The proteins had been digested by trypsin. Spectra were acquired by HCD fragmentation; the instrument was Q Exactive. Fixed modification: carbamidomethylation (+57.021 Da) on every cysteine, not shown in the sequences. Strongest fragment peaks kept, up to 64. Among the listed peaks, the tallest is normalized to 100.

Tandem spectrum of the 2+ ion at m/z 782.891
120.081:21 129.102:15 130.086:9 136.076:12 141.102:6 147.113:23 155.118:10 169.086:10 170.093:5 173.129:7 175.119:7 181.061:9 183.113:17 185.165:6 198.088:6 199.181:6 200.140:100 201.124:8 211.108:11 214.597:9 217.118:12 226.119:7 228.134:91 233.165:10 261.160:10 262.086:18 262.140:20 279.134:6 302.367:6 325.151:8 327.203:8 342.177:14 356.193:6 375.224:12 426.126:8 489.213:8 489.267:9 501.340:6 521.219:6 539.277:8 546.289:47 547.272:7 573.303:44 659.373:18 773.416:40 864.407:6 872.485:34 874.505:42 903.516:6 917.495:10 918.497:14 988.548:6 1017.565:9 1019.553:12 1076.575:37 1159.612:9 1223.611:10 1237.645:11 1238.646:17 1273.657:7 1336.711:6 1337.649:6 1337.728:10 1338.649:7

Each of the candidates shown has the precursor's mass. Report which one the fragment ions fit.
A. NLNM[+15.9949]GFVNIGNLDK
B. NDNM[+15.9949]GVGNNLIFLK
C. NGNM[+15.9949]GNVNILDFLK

A, peptide NLNM[+15.9949]GFVNIGNLDK.

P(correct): 99%
Fragment ions: imm F (120.081); y1-H2O (129.102); y1-NH3 (130.086); y1 (147.113); a2 (200.140); b2-NH3 (211.108); b2 (228.134); int NM[+15.9949] (262.086); y2 (262.140); b3-NH3 (325.151); int VNI (327.203); b3 (342.177); y3 (375.224); b4 (489.213); y4 (489.267); y5 (546.289); y6 (659.373); y7 (773.416); y8 (872.485); y9 (1019.553); y10 (1076.575); y11-CH4SO (1159.612); y11 (1223.611); y12-CH4SO (1273.657); y12 (1337.649); y12 iso1 (1338.649)